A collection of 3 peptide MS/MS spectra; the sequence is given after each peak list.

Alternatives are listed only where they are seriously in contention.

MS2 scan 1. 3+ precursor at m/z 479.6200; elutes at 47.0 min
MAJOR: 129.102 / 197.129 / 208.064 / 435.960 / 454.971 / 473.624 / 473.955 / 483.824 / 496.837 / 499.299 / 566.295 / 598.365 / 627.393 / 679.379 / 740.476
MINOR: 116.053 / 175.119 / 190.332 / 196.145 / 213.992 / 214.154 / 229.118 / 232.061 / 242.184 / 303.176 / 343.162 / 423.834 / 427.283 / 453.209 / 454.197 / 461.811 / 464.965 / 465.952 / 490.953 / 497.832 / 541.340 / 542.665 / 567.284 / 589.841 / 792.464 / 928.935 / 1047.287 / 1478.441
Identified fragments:
y4+	499.299
p-NH3+++	473.955
p-H2O+++	473.624
y5+	627.393
int(PV)	197.129
b6-H2O+	679.379
y6+	740.476
b5-H2O+	566.295
y8++	483.824
y10++	598.365
y7++	427.283
b4-H2O+	453.209
b4-NH3+	454.197
y9++	541.340
b7-H2O+	792.464
int(LND)	343.162
y2+	303.176
y1+	175.119
b5-NH3+	567.284
int(DL)	229.118
a2+	214.154
y10-NH3++	589.841
int(IK)	242.184
Top candidate: QLNDLLIKPVQR
Certainty: 0.90
Formula: C64H113N19O18 | Calculated monoisotopic mass: 1435.8511 Da | Protein: Rho guanine nucleotide exchange factor 25 (ARHGEF25, Q86VW2)

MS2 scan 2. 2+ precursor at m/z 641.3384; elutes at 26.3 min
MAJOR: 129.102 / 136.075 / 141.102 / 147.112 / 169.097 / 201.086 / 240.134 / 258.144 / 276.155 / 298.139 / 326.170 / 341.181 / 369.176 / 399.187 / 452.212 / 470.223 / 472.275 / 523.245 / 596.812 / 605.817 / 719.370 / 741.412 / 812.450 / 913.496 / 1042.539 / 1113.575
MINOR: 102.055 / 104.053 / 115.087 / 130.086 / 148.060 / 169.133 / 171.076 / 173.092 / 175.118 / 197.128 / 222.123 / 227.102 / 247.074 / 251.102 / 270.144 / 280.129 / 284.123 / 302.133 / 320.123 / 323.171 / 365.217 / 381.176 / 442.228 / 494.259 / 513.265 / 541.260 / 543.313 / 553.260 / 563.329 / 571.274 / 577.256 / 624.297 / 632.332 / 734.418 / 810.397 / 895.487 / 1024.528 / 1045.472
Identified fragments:
b2+	169.097
a2+	141.102
y4+	472.275
int(PAE)	298.139
y9+	913.496
b3+	240.134
y7+	741.412
b4+	369.176
y8+	812.450
y11+	1113.575
y10+	1042.539
y12++	605.817
y1+	147.112
y1-H2O+	129.102
b5+	470.223
y2+	276.155
a4+	341.181
b5-H2O+	452.212
y2-H2O+	258.144
b6-H2O+	523.245
int(PAET)	399.187
y12-H2O++	596.812
int(PVE)	326.170
int(AE)	201.086
y1-NH3+	130.086
b7-H2O+	624.297
b9+	810.397
p-H2O++	632.332
a5+	442.228
int(TA)	173.092
b3-H2O+	222.123
b6+	541.260
imm(E)	102.055
int(ATP)	270.144
y5+	543.313
int(PAPVE)	494.259
int(PAETAT)	571.274
y10-H2O+	1024.528
y9-H2O+	895.487
int(PAPV)	365.217
int(AET-H2O)	284.123
y10-NH3++	513.265
int(PAE-H2O)	280.129
int(PV)	197.128
int(PV-CO)	169.133
int(AET)	302.133
Top candidate: APAETATPAPVEK
Certainty: 0.99
Formula: C56H92N14O20 | Calculated monoisotopic mass: 1280.6612 Da | Protein: Histone H1.5 (H1-5, P16401)

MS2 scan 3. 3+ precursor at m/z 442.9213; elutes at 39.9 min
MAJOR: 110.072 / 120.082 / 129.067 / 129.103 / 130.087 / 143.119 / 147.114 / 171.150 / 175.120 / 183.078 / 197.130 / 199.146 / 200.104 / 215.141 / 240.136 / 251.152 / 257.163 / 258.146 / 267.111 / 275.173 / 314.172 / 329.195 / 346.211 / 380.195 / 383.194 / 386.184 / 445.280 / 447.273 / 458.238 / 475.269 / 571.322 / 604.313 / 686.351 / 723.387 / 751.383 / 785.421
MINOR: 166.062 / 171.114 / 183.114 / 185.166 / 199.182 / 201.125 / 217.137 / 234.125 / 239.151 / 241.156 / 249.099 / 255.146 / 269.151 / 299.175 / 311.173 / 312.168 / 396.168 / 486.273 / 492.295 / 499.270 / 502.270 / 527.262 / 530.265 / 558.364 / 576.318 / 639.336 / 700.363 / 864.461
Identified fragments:
b5-H2O+	604.313
y4+	445.280
y3+	346.211
b6-H2O+	751.383
imm(F)	120.082
y2-NH3+	258.146
b4-H2O+	475.269
y1+	147.114
y1-H2O+	129.103
imm(H)	110.072
y2-H2O+	257.163
y1-NH3+	130.087
a2+	215.141
y2+	275.173
int(IHE)	380.195
y5+	558.364
y8++	486.273
b7-H2O+	864.461
int(VAQ)	299.175
int(IHEF)	527.262
Top candidate: Q(+0.98)IIHEFLVAQK
Certainty: 0.99
Formula: C62H99N15O17 | Calculated monoisotopic mass: 1325.7343 Da | Protein: Biorientation of chromosomes in cell division protein 1-like 2 (BOD1L2, Q8IYS8)

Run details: Source organism: Homo sapiens. Ion dissociation was performed by HCD.